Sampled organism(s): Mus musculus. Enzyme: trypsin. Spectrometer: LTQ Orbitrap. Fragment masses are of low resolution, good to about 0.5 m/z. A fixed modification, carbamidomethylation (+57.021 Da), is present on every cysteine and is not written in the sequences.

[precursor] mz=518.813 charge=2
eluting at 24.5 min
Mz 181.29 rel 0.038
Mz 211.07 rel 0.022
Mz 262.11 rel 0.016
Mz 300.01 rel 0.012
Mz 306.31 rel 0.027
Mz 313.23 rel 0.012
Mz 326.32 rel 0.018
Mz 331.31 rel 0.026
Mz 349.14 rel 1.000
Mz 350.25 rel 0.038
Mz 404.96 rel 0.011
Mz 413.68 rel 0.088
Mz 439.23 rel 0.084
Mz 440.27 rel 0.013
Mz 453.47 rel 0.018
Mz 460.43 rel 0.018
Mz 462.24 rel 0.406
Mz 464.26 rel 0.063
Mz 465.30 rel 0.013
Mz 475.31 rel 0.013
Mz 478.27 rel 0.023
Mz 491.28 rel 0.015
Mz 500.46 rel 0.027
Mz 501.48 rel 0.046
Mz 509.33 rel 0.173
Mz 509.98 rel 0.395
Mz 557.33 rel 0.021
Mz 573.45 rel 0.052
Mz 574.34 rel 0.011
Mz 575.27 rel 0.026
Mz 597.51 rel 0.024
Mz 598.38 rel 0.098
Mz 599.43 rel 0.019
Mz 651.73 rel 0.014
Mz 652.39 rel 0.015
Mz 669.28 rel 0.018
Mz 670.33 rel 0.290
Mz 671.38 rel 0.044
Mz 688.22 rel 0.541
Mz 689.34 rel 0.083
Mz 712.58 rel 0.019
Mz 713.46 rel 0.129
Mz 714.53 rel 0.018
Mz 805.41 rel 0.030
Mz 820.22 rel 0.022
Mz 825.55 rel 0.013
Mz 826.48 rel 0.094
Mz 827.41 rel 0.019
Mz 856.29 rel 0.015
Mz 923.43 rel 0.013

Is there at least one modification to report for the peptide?
Yes. Modification(s): a heavy SILAC label on K5 and a heavy SILAC label on R9.

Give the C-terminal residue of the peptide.
Arginine (R)

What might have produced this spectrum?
{"LPLDK[+6.0201]DPAR[+6.0201]": "very high, 99%"}

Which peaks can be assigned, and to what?
181.29 -> y1+, 349.14 -> y3+, 464.26 -> y4+, 598.38 -> y5+, 713.46 -> y6+, 826.48 -> y7+, 413.68 -> y7++, 462.24 -> y8++, 211.07 -> b2+, 439.23 -> b4+, 573.45 -> b5+, 688.22 -> b6+, 331.31 -> y3-H2O+, 306.31 -> b3-H2O+, 670.33 -> b6-H2O+, 509.98 -> p-H2O++, 350.25 -> y3+ iso1, 440.27 -> b4+ iso1, 465.30 -> y4+ iso1, 574.34 -> b5+ iso1, 599.43 -> y5+ iso1, 689.34 -> b6+ iso1, 714.53 -> y6+ iso1, 827.41 -> y7+ iso1

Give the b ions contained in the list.
b2, b4, b5 and b6.

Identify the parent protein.
Plectin (Plec, Q9QXS1), residues 1154 to 1162.

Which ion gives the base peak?
Ion y3+ is the peak at m/z 349.14: the last 3 residues (PAR), charge 1+.

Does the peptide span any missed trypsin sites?
The peptide contains none.